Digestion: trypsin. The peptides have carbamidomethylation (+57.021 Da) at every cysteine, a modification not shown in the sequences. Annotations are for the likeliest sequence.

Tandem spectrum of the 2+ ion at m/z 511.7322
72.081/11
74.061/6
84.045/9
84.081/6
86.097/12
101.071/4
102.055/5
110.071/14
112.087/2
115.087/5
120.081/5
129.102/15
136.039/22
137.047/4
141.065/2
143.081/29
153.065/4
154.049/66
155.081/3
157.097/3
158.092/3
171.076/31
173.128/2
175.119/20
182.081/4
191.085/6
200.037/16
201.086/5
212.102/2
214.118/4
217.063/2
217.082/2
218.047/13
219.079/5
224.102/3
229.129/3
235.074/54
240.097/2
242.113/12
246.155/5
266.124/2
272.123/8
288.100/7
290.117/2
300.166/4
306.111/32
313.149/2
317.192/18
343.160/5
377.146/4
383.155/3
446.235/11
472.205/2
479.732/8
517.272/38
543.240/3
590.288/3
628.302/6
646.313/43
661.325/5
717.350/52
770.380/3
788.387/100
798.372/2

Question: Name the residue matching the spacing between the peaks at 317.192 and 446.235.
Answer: The separation is 129.043, consistent with glutamate (E) at residue mass 129.043.

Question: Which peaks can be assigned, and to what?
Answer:
175.119  y1
246.155  y2
317.192  y3
446.235  y4
517.272  y5
646.313  y6
717.350  y7
788.387  y8
235.074  b2
306.111  b3
377.146  b4
158.092  y1-NH3
229.129  y2-NH3
300.166  y3-NH3
628.302  y6-H2O
770.380  y8-H2O
171.076  b2-CH4SO
217.063  b2-H2O
242.113  b3-CH4SO
288.100  b3-H2O
313.149  b4-CH4SO
479.732  p-CH4SO^2+
115.087  int. AA-CO
143.081  int. AA
191.085  int. M[Oxidation]A-CO
201.086  int. AE
219.079  int. M[Oxidation]A
272.123  int. AAE
290.117  int. M[Oxidation]AA
343.160  int. AAEA
84.045  immonium E-H2O
102.055  immonium E
112.087  immonium R-NH3

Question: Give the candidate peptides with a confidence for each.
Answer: SM[Oxidation]AAEAEAAR (0.99)

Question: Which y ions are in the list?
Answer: y1, y2, y3, y4, y5, y6, y7 and y8.

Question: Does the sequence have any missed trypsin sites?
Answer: None.

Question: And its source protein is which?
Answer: Band 7 domain-containing protein (5575395, A0A6I8TE08, Aedes aegypti), residues 282 to 291 (other genes whose proteins hold it: 1).

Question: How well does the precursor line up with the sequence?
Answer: Error in ppm: 0.0 (calculated m/z 511.7322).